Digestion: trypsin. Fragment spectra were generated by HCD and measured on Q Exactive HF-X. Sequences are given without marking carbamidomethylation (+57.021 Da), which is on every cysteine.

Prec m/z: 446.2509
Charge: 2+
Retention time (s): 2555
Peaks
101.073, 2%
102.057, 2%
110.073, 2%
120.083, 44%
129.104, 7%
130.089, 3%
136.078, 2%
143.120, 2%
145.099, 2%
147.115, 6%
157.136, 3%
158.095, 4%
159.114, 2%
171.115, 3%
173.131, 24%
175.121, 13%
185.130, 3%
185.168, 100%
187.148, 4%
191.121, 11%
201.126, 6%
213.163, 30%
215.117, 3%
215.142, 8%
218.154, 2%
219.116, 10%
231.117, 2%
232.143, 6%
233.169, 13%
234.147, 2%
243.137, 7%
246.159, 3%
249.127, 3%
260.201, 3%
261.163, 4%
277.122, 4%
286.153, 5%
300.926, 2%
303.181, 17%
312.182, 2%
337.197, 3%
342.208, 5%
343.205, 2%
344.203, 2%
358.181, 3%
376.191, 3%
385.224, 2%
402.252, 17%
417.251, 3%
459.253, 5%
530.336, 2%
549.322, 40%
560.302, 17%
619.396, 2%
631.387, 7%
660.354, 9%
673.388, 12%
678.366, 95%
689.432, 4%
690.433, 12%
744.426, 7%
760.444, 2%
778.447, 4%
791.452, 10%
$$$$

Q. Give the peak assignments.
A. y1 +R at 175.12 | y2 +H at 312.18 | y3 +F at 459.25 | y4 +T at 560.30 | y5 +I at 673.39 | y5 2+ at 337.20 | y6 +A at 744.43 | b2 +FA at 219.12 | y1-NH3 at 158.10 | a2 at 191.12 | Imm-H at 110.07 | Imm-F at 120.08

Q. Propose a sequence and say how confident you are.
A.
1) FAITFHR, 0.99

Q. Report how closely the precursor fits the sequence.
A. Error in ppm: +12.3 (calculated m/z 446.2454).

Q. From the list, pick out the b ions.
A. b2.

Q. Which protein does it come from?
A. UvrABC system protein C (uvrC, A0A2R8A1T7, Carnobacterium divergens), residues 521 to 527 (shared; other genes: 2).

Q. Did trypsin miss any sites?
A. None present.